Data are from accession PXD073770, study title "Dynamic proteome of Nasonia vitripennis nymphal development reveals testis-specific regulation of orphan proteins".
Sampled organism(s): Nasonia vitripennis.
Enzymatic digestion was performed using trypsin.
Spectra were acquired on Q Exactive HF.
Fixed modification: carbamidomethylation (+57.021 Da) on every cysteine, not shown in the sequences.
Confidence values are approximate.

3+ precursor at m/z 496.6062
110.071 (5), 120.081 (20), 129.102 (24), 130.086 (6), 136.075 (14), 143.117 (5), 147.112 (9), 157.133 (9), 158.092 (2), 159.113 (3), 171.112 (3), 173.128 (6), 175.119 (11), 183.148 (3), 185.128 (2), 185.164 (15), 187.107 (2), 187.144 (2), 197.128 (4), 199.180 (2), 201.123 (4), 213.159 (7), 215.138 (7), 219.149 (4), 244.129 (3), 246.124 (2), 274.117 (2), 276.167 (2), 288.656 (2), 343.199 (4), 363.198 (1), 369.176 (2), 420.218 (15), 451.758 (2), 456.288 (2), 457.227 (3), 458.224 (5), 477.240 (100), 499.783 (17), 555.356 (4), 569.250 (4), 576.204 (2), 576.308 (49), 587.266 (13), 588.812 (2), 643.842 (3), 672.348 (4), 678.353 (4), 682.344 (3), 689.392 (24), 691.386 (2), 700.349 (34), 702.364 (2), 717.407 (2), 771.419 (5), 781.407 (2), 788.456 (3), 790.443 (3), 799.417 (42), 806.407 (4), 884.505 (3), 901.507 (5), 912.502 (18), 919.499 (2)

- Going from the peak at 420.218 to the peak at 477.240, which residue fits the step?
  For a gap of 57.022, the match is glycine (G), with residue mass 57.021.

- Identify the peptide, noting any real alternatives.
  KDVDEIVLVGGSTR [confident]

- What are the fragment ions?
  175.119: y1
276.167: y2
363.198: y3
420.218: y4
477.240: y5
576.308: y6
288.656: y6²⁺
689.392: y7
788.456: y8
244.129: b2
343.199: b3
458.224: b4
587.266: b5
700.349: b6
799.417: b7
912.502: b8
158.092: y1-NH3
569.250: b5-H2O
682.344: b6-H2O
781.407: b7-H2O
771.419: a7
884.505: a8
185.164: int(IV-CO)
213.159: int(IV)
457.227: int(VDEI)

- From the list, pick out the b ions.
  b2, b3, b4, b5, b6, b7 and b8.

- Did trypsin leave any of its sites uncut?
  Total missed: 1 (after K1).

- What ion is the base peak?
  mz=477.240; ion=y5; description=the last 5 residues (GGSTR), charge 1+